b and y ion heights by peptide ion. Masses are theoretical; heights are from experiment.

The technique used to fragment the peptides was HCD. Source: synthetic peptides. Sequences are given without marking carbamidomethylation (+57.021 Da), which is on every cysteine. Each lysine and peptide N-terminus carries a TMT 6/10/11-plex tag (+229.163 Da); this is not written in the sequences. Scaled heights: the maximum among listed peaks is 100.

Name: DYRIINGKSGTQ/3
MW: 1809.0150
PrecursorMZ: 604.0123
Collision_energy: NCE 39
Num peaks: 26
147.076 44 y1
248.124 14 y2
305.146 1 y3
332.684 36 b3(2+)
345.197 100 b1
389.226 5 b4(2+)
392.178 2 y4
445.768 2 b5(2+)
460.754 1 y7(2+)
502.790 7 b6(2+)
508.260 20 b2
517.296 3 y8(2+)
531.301 6 b7(2+)
651.888 3 y10(2+)
664.362 6 b3
709.930 2 b8(2+)
733.420 64 y11(2+)
749.435 6 y5
777.446 4 b4
806.457 13 y6
890.530 3 b5
920.500 13 y7
1004.573 2 b6
1033.584 5 y8
1061.594 5 b7
1146.668 5 y9

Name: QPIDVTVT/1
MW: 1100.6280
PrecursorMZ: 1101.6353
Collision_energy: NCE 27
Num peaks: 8
358.229 74 b1
455.282 4 b2
568.366 22 b3
683.393 100 b4
744.414 26 y7
782.461 65 b5
883.509 55 b6
982.577 70 b7

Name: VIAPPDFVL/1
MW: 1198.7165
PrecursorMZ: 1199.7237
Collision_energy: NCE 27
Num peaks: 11
329.239 12 b1
442.323 32 b2
513.360 91 b3
590.318 2 y5
610.413 8 b4
687.371 100 y6
758.408 11 y7
822.492 32 b6
871.492 3 y8
969.561 12 b7
1068.629 17 b8

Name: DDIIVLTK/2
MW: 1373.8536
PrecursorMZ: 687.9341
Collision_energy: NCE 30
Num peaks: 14
345.197 26 b1
376.276 30 y1
460.224 100 b2
477.323 39 y2
573.308 44 b3
590.407 44 y3
686.392 48 b4
689.476 45 y4
785.461 33 b5
802.560 27 y5
898.545 19 b6
915.644 32 y6
999.592 8 b7
1030.671 9 y7